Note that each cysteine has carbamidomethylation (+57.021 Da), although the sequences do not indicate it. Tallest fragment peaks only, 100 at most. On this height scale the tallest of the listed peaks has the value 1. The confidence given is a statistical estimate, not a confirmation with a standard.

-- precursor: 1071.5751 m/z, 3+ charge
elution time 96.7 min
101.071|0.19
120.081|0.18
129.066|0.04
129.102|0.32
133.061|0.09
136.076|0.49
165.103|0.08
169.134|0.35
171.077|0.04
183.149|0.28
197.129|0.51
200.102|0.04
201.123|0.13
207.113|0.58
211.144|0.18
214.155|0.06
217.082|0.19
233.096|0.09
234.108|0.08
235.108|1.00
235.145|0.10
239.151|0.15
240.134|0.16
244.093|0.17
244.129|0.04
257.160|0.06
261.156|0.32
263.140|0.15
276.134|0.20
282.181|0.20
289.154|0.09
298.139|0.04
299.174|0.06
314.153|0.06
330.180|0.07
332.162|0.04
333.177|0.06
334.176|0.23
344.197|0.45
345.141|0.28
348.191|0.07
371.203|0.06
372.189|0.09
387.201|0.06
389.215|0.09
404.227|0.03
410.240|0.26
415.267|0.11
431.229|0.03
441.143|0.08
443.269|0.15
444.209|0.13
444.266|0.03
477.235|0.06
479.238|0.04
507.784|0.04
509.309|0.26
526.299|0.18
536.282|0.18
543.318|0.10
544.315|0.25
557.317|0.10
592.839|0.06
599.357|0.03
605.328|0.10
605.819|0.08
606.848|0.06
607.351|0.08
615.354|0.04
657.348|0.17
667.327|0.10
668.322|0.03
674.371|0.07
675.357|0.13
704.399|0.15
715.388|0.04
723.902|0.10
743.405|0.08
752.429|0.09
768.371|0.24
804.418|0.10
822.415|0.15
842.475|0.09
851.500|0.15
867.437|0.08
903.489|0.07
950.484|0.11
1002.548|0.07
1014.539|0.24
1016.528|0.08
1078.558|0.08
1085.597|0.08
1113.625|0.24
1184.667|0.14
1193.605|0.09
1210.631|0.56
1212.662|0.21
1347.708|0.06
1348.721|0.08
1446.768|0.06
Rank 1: AYVPIAQVKDVYVVTDQIPVFVTMFQKN
Confidence: high
Alternatives: n/a
PTMs: none
Formula: C151H234N34O41S
Mass error: +1.3 ppm
Protein match: Transmembrane glycoprotein NMB (GPNMB, Q14956)
Taxon: Homo sapiens
Precursor neutral mass: 3211.703 Da
Order taken from the database: A1-Y2, K9-D10, V14-I18, P19-F21
Fragment ions: b2 (235.108); a2 (207.113); y10 (1210.631); immonium Y (136.076); int PVF (344.197); y2 (261.156); int TDQ (345.141); int PIAQ (410.240); int PIAQV (509.309); b5 (544.315); y6 (768.371); b3 (334.176); int PIA (282.181); immonium Q (101.071); y4 (536.282); immonium F (120.081); b5-H2O (526.299); int PVFV (443.269); b11 (1184.667); int VTDQ (444.209); int PVFVTM (675.357); y5 (667.327); b13++ (723.902); b8 (842.475); y3-NH3 (372.189); y10-NH3 (1193.605); y1 (133.061); y3 (389.215); y7 (867.437); b10 (1085.597); y10++ (605.819); b7 (743.405); int FVT (348.191); int FVT-H2O (330.180); b12++ (674.371); y3-H2O (371.203); int VTM-H2O (314.153); b11++ (592.839); int AQV (299.174); int DVYV (477.235); int VTM (332.162); y2-NH3 (244.129); b13-NH3++ (715.388); b6 (615.354); b4 (431.229); int FQK (404.227)

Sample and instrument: Origin (species): Homo sapiens. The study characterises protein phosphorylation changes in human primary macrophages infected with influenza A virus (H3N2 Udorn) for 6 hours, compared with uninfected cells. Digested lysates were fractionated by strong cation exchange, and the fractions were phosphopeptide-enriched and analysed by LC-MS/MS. Fragmentation by HCD.